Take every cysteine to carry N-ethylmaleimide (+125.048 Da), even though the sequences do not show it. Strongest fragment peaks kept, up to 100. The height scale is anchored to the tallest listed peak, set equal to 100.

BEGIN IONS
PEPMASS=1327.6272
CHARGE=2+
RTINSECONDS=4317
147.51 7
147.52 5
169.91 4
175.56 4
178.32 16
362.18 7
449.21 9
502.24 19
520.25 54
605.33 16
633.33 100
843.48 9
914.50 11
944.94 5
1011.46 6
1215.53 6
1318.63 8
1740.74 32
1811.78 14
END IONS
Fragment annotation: y18 1740.74, y19 1811.78, y21++ 1011.46, b3 362.18, b4 449.21, b5 520.25, b6 633.33, b8 843.48, b9 914.50, b5-H2O 502.24, a6 605.33
Sequence: (-17.03)-QLHSAIPIAPESAGGGGDMSFSTSTPR
Probability correct: 60%

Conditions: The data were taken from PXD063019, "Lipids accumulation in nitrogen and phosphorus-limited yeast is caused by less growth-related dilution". Species in the dataset: Yarrowia lipolytica and Rhodotorula toruloides. Conditions of this sample: strain: IFO0880; material: cells; method: label-free data-dependent acquisition, Orbitrap Fusion Lumos. The proteins had been digested by trypsin. The fragments were produced by HCD.